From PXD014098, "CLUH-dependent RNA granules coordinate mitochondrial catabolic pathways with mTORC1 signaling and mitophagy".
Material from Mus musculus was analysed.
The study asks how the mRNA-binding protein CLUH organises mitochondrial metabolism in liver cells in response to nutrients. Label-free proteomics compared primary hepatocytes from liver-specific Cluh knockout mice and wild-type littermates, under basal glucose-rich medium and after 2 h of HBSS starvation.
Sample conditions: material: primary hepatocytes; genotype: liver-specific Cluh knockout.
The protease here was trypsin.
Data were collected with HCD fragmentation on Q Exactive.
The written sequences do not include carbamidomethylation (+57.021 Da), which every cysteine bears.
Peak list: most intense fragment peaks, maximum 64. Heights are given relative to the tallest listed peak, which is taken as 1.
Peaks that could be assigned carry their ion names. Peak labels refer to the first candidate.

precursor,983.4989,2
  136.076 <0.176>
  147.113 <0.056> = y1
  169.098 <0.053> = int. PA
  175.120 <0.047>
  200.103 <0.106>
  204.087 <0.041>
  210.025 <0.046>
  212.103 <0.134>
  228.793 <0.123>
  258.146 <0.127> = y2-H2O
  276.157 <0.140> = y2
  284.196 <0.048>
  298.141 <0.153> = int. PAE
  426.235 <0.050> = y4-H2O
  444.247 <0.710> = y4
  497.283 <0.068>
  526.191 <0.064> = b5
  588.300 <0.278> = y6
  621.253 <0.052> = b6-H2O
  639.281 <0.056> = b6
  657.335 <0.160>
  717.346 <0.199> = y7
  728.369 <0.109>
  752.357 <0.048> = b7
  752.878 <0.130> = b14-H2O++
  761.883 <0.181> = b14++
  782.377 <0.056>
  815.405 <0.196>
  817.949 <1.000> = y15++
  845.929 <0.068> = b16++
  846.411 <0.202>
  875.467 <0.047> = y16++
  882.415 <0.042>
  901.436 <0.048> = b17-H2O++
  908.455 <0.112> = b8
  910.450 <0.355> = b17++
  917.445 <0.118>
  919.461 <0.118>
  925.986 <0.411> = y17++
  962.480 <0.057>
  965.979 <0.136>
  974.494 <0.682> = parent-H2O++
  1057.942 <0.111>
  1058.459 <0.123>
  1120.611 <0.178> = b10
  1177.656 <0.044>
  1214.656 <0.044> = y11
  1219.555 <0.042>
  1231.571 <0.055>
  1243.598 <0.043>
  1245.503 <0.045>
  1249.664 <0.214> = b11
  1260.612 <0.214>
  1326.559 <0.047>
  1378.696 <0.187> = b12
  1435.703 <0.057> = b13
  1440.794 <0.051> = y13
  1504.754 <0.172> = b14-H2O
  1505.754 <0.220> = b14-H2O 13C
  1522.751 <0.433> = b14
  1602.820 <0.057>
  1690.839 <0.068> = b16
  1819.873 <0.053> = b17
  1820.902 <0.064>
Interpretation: DTDGHLIRVIEEGSPAEK, 99%
PTMs: none
Molecular formula: C83H136N24O31
Theoretical neutral mass: 1964.9803 Da
Precursor error: +1.5 ppm
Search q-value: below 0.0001
Protein match: Na(+)/H(+) exchange regulatory cofactor NHE-RF3 (Pdzk1, Q9JIL4)
Precursor neutral mass: 1964.983 Da
Residues the ladder does not order: G4-H5, V9-I10, P15-A16